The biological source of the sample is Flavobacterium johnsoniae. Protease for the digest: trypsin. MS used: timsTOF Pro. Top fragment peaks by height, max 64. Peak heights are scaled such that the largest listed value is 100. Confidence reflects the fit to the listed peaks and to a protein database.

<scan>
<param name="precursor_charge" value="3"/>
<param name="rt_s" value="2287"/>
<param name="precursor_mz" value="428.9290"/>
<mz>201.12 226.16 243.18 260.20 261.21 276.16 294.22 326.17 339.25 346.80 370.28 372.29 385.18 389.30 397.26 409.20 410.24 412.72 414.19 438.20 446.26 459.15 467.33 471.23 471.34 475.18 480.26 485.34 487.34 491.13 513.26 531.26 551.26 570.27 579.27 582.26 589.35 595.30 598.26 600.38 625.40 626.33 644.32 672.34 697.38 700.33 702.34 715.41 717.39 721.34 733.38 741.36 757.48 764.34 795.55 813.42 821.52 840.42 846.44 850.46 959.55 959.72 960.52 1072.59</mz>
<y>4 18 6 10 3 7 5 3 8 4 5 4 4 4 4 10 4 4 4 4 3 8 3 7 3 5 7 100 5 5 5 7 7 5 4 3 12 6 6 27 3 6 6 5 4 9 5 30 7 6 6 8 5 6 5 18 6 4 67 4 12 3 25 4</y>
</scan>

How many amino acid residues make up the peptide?
The peptide has 11 residues.

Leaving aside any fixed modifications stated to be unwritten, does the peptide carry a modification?
No reportable modification.

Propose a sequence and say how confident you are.
VLLLMDDPKLK 90%

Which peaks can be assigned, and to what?
260.20 = y2 | 485.34 = y4 | 243.18 = y4^2 | 600.38 = y5 | 715.41 = y6 | 846.44 = y7 | 480.26 = y8^2 | 1072.59 = y9 | 370.28 = y3-18 | 467.33 = y4-18 | 697.38 = y6-18 | 226.16 = int. PK | 459.15 = int. MDDP